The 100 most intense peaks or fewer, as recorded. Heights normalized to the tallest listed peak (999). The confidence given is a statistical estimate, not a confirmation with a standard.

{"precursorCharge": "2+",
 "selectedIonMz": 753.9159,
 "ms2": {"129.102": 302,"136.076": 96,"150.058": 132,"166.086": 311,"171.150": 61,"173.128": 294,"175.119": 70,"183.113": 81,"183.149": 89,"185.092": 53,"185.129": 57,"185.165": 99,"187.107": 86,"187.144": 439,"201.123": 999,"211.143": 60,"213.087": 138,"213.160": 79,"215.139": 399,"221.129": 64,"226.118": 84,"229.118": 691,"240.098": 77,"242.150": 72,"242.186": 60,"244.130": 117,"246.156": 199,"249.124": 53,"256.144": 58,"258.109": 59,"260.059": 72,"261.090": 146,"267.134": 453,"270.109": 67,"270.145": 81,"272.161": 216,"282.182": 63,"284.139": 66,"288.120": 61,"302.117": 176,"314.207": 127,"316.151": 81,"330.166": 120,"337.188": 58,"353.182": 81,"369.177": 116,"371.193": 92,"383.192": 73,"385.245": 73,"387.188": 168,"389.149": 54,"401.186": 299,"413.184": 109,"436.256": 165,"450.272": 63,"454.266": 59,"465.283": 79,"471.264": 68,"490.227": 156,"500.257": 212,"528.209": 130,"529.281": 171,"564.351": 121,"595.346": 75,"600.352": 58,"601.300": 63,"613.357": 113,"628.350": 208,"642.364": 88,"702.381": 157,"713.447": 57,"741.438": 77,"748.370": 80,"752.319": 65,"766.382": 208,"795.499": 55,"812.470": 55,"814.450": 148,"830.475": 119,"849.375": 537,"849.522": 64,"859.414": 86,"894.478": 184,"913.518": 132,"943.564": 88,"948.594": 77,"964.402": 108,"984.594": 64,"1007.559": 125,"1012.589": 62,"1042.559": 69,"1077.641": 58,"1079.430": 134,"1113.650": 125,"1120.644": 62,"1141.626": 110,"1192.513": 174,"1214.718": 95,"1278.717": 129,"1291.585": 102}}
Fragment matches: 166.086 is y1 +F, 267.134 is y2 +T, 766.382 is y7, 894.478 is y8 +K, 1007.559 is y9 +I, 1120.644 is y10 +I, 1278.717 is y12 +TG, 229.118 is b2 +VE, 330.166 is b3 +T, 387.188 is b4 +G, 613.357 is b6 +II, 1042.559 is b10, 1141.626 is b11 +V, 249.124 is y2-H2O, 702.381 is y7-CH4SO, 748.370 is y7-H2O, 830.475 is y8-CH4SO, 943.564 is y9-CH4SO, 1214.718 is y12-CH4SO, 369.177 is b4-H2O, 595.346 is b6-H2O, 201.123 is a2, 270.109 is int(ETG-H2O), 272.161 is int(TGI), 288.120 is int(ETG), 302.117 is int(PGM[Oxidation]), 385.245 is int(TGII), 401.186 is int(PGM[Oxidation]V), 500.257 is int(PGM[Oxidation]VV), 601.300 is int(PGM[Oxidation]VVT)
Proposed peptides: {"VETGIIKPGM[Oxidation]VVTF": 0.99}
Formula: C69H115N15O20S; Mass error: +0.6 ppm; Backbone bonds with an ion: 10 of 13; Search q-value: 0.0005; Protein: Elongation factor 1-alpha (eef-1A.1, P53013); Location: 267-280; Cleavage: one end was not made by the enzyme; Order taken from the database: V1-E2, P8-M10

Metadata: Organism(s): Caenorhabditis elegans. The digest was prepared with chymotrypsin.